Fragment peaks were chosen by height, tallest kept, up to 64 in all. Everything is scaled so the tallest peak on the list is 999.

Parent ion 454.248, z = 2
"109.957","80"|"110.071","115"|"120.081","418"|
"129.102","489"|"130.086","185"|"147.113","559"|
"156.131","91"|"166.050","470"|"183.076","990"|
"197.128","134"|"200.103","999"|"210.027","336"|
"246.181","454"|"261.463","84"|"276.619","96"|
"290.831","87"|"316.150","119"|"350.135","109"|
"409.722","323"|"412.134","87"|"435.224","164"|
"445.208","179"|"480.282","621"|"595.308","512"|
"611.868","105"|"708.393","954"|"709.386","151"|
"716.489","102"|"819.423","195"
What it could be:
  AQLDSFVK	99%
Modified residues: none; Theoretical neutral mass: 906.4811 Da; Backbone bonds with an ion: 5 of 7; Protein: Golgin subfamily B member 1 (GOLGB1, Q14789); Species: Homo sapiens; Observed mass: 906.481 Da
Peak annotations: b2 (200.103) | b2-NH3 (183.076) | y6 (708.393) | y4 (480.282) | y1 (147.113) | y5 (595.308) | y1-H2O (129.102) | y2 (246.181) | F immonium (120.081) | y7-H2O^2+ (409.722) | y7-NH3 (819.423) | y1-NH3 (130.086) | internal-LDS (316.150) | internal-DSF (350.135)

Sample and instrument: The sample comes from Homo sapiens. Sample details: run type: fraction series; material: kidney cortex biopsy, pooled; fraction: gel slice 03. The sample was digested using trypsin. The peptides were measured on Q Exactive HF.